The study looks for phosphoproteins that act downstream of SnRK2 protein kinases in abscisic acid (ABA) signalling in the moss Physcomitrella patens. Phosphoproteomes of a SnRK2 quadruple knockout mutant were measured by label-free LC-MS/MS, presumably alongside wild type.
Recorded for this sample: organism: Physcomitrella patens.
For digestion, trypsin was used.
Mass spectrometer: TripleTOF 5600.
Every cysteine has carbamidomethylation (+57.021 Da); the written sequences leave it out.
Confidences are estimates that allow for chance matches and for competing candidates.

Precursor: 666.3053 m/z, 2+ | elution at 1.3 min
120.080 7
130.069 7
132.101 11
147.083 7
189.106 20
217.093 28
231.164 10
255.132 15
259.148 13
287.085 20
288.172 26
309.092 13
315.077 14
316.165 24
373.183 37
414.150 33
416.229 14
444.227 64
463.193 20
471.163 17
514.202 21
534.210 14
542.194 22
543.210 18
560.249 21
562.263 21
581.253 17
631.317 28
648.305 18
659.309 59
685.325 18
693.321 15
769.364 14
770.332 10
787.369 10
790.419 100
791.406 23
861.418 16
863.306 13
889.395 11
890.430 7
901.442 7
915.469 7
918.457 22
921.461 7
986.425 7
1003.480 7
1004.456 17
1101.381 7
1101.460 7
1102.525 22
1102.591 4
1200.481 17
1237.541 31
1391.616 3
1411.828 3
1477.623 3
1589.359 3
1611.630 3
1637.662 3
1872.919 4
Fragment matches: 120.080 immonium F | 132.101 y1 | 217.093 b2-98 | 287.085 a2 | 315.077 b2 | 316.165 b3-98 | 373.183 b4-98 | 414.150 b3 | 444.227 b5-98 | 471.163 b4 | 542.194 b5 | 560.249 internal PSGFGN | 685.325 b8-98 | 790.419 y8 | 901.442 y10-17 | 918.457 y10 | 1003.480 b11-98 | 1101.460 b11 | 1102.525 b12-98
Peptide matches:
  S[Phospho]FVGAPSGFGNVL, 99%
Mods: phosphorylation on S1; Molecular formula: C58H87N14O20P; Intensity explained: 45%; Measured neutral mass: 1330.596 Da; Cleavage: one end was not made by the enzyme; Residues the ladder does not order: S1-F2, P6-N11